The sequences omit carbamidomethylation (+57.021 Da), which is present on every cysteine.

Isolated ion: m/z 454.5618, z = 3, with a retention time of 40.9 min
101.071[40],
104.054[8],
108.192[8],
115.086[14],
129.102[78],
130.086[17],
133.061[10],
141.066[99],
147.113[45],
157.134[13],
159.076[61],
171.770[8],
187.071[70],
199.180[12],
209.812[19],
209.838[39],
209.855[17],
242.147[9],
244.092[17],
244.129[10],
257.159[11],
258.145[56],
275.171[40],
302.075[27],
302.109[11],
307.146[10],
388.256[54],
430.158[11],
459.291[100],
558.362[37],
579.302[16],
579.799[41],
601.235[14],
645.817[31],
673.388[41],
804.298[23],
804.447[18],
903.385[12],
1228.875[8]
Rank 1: ADQDKMDVALQK - 0.99
Elemental formula: C56H96N16O21S | Calculated mass: 1360.6657 Da | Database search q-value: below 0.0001 | Precursor neutral mass: 1360.664 Da | Order taken from the database: Q3-D4, K5-M6
Labelled peaks: 147.113: y1 +K, 275.171: y2 +Q, 388.256: y3 +L, 459.291: y4 +A, 558.362: y5 +V, 673.388: y6 +D, 645.817: y11++, 187.071: b2 +AD, 430.158: b4 +QD, 903.385: b8, 129.102: y1-H2O, 130.086: y1-NH3, 257.159: y2-H2O, 258.145: y2-NH3, 579.302: y10-H2O++, 579.799: y10-NH3++, 159.076: a2, 244.092: DQ internal, 244.129: DK internal, 101.071: imm Q, 104.054: imm M

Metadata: The peptides come from proteins digested with trypsin. MS instrument: Q Exactive HF | fragmentation: HCD.